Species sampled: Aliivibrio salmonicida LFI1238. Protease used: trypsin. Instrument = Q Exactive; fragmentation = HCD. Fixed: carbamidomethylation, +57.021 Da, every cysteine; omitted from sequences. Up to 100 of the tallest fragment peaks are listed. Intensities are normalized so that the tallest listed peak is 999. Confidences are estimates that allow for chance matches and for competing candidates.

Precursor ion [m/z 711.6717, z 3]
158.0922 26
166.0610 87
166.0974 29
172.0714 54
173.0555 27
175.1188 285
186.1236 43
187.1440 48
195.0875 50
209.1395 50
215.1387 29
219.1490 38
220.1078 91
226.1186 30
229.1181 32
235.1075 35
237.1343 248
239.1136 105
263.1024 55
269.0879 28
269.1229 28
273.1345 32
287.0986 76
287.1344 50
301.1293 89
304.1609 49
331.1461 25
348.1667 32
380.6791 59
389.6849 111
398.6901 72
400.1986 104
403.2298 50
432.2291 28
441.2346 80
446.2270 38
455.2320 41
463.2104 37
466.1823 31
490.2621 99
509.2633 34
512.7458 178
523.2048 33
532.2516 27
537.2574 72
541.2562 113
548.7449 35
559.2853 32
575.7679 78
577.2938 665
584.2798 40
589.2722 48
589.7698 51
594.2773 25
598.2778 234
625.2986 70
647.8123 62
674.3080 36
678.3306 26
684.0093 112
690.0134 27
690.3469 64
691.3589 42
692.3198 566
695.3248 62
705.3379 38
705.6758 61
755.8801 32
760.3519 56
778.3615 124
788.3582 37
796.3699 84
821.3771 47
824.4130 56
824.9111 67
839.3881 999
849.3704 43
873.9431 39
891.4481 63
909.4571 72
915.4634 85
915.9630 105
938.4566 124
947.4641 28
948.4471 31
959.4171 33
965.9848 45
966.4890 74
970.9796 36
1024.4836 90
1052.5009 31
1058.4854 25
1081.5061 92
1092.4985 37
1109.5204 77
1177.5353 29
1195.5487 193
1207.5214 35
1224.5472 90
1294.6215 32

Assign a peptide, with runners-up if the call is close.
VHYHGTTIDGNVFDSSVER (0.99)

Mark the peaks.
158.0922 -> y1-NH3+, 172.0714 -> int(GN), 173.0555 -> int(DG), 175.1188 -> y1+, 187.1440 -> int(TI-CO), 195.0875 -> int(HG), 209.1395 -> a2+, 215.1387 -> int(TI), 229.1181 -> int(ID), 235.1075 -> int(FD-CO), 237.1343 -> b2+, 263.1024 -> int(FD), 273.1345 -> int(HY-CO), 287.0986 -> int(DGN), 287.1344 -> y2-NH3+, 301.1293 -> int(HY), 304.1609 -> y2+, 348.1667 -> b6++, 389.6849 -> b7-H2O++, 398.6901 -> b7++, 400.1986 -> b3+, 403.2298 -> y3+, 446.2270 -> b8-H2O++, 455.2320 -> b8++, 490.2621 -> y4+, 509.2633 -> a4+, 512.7458 -> b9++, 532.2516 -> b10-H2O++, 537.2574 -> b4+, 541.2562 -> b10++, 559.2853 -> y5-H2O+, 577.2938 -> y5+, 589.2722 -> b11-H2O++, 589.7698 -> b11-NH3++, 594.2773 -> b5+, 598.2778 -> b11++, 647.8123 -> b12++, 674.3080 -> y6-H2O+, 692.3198 -> y6+, 695.3248 -> b6+, 778.3615 -> b7-H2O+, 796.3699 -> b7+, 821.3771 -> y7-H2O+, 839.3881 -> y7+, 891.4481 -> b8-H2O+, 909.4571 -> b8+, 938.4566 -> y8+, 1024.4836 -> b9+, 1052.5009 -> y9+, 1081.5061 -> b10+, 1092.4985 -> y10-NH3+, 1109.5204 -> y10+, 1177.5353 -> b11-H2O+, 1195.5487 -> b11+, 1207.5214 -> y11-NH3+, 1224.5472 -> y11+, 1294.6215 -> b12+

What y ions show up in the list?
y1, y2, y3, y4, y5, y6, y7, y8, y9, y10 and y11.

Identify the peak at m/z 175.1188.
m/z 175.1188 is due to y1+, that is, the last residue (R), charge 1+.

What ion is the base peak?
m/z 839.3881 represents y7+, namely the last 7 residues (FDSSVER), charge 1+.